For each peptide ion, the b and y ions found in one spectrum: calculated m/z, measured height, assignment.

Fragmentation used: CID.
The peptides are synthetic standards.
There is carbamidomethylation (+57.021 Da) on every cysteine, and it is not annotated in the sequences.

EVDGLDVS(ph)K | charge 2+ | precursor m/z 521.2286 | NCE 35
229.12 9 b2
264.61 1 y4(2+)
314.11 37 y2
321.15 1 y5(2+)
344.15 2 b3
349.66 5 y6(2+)
401.17 8 b4
407.17 44 y7(2+)
413.18 24 y3
456.71 9 y8(2+)
514.25 5 b5
528.21 100 y4
629.28 5 b6
641.29 17 y5
698.31 31 y6
728.35 3 b7
813.34 45 y7
895.34 6 b8
912.41 2 y8

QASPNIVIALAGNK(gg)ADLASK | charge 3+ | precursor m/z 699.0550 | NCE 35
234.14 5 y2
287.14 2 b3
305.18 7 y3
418.27 17 y4
423.74 3 y7(2+)
480.76 10 y8(2+)
509.27 14 y9(2+)
533.29 10 y5
544.79 14 y10(2+)
601.33 12 y11(2+)
604.33 100 y6
611.31 1 b6
636.85 24 y12(2+)
693.39 9 y13(2+)
742.93 56 y14(2+)
781.94 1 b15(2+)
799.47 7 y15(2+)
839.45 2 b16(2+)
846.47 4 y7
856.49 7 y16(2+)
894.50 1 b9
905.02 32 y17(2+)
948.53 47 y18(2+)
960.51 5 y8
975.03 1 b19(2+)
984.05 4 y19(2+)
1017.53 25 y9
1088.57 10 y10
1201.65 3 y11
1272.69 1 y12

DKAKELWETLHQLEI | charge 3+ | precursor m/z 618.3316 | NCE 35
244.13 1 b2
261.14 2 y2
436.24 2 b7(2+)
443.26 1 b4
500.76 1 b8(2+)
551.28 1 b9(2+)
639.35 2 y5
676.35 5 b11(2+)
685.39 2 b6
740.38 15 b12(2+)
752.43 1 y6
796.93 44 b13(2+)
805.43 6 y13(2+)
853.48 9 y7
861.45 100 b14(2+)
871.47 2 b7
982.52 2 y8

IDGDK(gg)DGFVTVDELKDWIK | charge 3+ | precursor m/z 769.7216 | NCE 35
229.12 12 b2
260.20 6 y2
401.17 19 b4
401.74 12 y6(2+)
446.28 56 y3
466.27 25 y7(2+)
481.71 6 b8(2+)
523.78 25 y8(2+)
531.25 12 b9(2+)
561.30 56 y4
573.31 31 y9(2+)
581.77 12 b10(2+)
623.84 69 y10(2+)
631.31 12 b11(2+)
643.30 25 b5
673.37 31 y11(2+)
688.82 19 b12(2+)
689.40 56 y5
746.91 25 y12(2+)
753.34 31 b13(2+)
758.33 100 b6
775.42 44 y13(2+)
802.48 31 y6
809.88 6 b14(2+)
815.35 19 b7
832.93 87 y14(2+)
873.93 19 b15(2+)
931.52 81 y7
954.00 87 y15(2+)
962.42 25 b8
1011.51 31 y16(2+)
1024.48 12 b17(2+)
1040.02 94 y17(2+)
1046.55 81 y8
1061.49 31 b9
1081.03 50 b18(2+)
1097.54 100 y18(2+)
1145.62 31 y9
1162.54 6 b10
1246.67 25 y10
1549.83 6 y13

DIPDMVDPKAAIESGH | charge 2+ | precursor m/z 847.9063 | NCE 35
300.13 4 y3
429.17 4 y4
441.20 2 b4
455.24 4 y9(2+)
512.76 4 y10(2+)
542.26 4 y5
572.24 5 b5
613.29 5 y6
627.81 9 y12(2+)
671.31 10 b6
684.33 6 y7
685.32 6 y13(2+)
698.34 2 b13(2+)
733.85 100 y14(2+)
741.86 6 b14(2+)
770.37 4 b15(2+)
786.33 15 b7
790.39 30 y15(2+)
812.43 17 y8
883.39 2 b8
909.48 96 y9
1011.48 1 b9
1024.51 21 y10
1082.52 2 b10
1123.57 9 y11
1153.56 2 b11
1254.61 4 y12
1266.64 2 b12
1369.64 2 y13
1395.68 4 b13
1466.69 4 y14
1539.74 5 b15

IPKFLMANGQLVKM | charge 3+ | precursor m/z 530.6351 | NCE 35
211.14 1 b2
243.66 3 b4(2+)
245.66 3 y4(2+)
278.15 17 y2
300.20 3 b5(2+)
309.69 2 y5(2+)
338.20 1 y6(2+)
339.24 1 b3
365.72 3 b6(2+)
377.22 10 y3
395.22 4 y7(2+)
401.24 3 b7(2+)
430.74 5 y8(2+)
458.26 4 b8(2+)
486.31 18 b4
486.77 12 b9(2+)
490.31 10 y4
496.26 4 y9(2+)
550.80 7 b10(2+)
599.39 100 b5
607.34 7 b11(2+)
618.36 5 y5
626.33 2 y11(2+)
656.88 19 b12(2+)
675.39 9 y6
690.38 9 y12(2+)
720.92 68 b13(2+)
730.43 25 b6
738.91 42 y13(2+)
789.43 7 y7
801.47 5 b7
860.47 4 y8
915.51 2 b8

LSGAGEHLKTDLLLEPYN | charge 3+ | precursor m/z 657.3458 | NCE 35
296.12 2 y2
393.18 21 y3
522.22 9 y4
611.82 3 b12(2+)
635.30 2 y5
668.37 4 b13(2+)
724.91 21 b14(2+)
789.43 57 b15(2+)
821.43 2 y14(2+)
837.96 6 b16(2+)
885.46 17 y16(2+)
893.48 3 b9
919.49 100 b17(2+)
928.97 6 y17(2+)

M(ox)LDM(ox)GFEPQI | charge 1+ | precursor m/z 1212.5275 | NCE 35
357.21 4 y3
486.26 4 y4
523.19 3 b4
580.21 3 b5
690.35 1 y6
727.28 11 b6
837.38 6 y7
856.32 100 b7
952.41 4 y8
953.37 3 b8
1081.43 21 b9

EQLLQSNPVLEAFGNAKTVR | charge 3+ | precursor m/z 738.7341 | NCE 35
258.11 3 b2
274.19 1 y2
344.71 2 y6(2+)
371.19 4 b3
375.24 4 y3
484.28 3 b4
503.33 2 y4
574.37 1 y5
612.34 4 b5
652.87 15 y12(2+)
688.41 2 y6
699.37 2 b6
701.40 2 y13(2+)
745.43 1 y7
758.42 24 y14(2+)
801.93 100 y15(2+)
813.41 1 b7
865.96 65 y16(2+)
922.50 61 y17(2+)
979.05 35 y18(2+)
1020.54 1 b19(2+)

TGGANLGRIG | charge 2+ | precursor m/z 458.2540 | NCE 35
159.08 6 b2
189.12 7 y2
216.10 13 b3
287.14 14 b4
315.19 2 y6(2+)
345.22 8 y3
364.20 15 b8(2+)
379.22 4 y8(2+)
401.18 12 b5
402.25 100 y4
407.73 8 y9(2+)
420.74 29 b9(2+)
514.26 17 b6
515.33 31 y5
629.37 41 y6
700.41 6 y7
727.38 16 b8
757.43 14 y8
814.45 3 y9

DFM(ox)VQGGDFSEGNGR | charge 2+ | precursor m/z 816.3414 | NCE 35
232.14 1 y2
346.18 5 y3
403.20 16 y4
410.14 38 b3
509.21 21 b4
532.25 13 y5
619.28 30 y6
637.27 17 b5
685.29 22 y13(2+)
694.29 13 b6
751.31 7 b7
758.83 4 y14(2+)
766.35 20 y7
866.33 8 b8
881.37 11 y8
938.40 22 y9
995.42 100 y10
1013.40 18 b9
1100.44 7 b10
1123.48 41 y11
1222.54 20 y12
1229.48 8 b11
1286.50 2 b12
1400.54 5 b13
1457.56 2 b14

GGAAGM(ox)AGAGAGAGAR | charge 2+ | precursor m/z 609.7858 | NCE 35
186.09 2 b3
246.16 2 y2
257.12 7 b4
303.18 1 y3
314.15 5 b5
315.67 3 y8(2+)
374.21 20 y4
379.70 6 y10(2+)
431.24 54 y5
453.22 11 y11(2+)
461.18 13 b6
481.73 16 y12(2+)
502.27 22 y6
517.25 36 y13(2+)
532.22 39 b7
552.76 28 y14(2+)
559.29 100 y7
581.28 47 y15(2+)
589.24 26 b8
630.33 37 y8
660.28 25 b9
687.35 96 y9
717.30 11 b10
758.39 79 y10
788.34 20 b11
845.36 7 b12
905.43 22 y11
962.45 41 y12
973.42 2 b14
1033.48 3 y13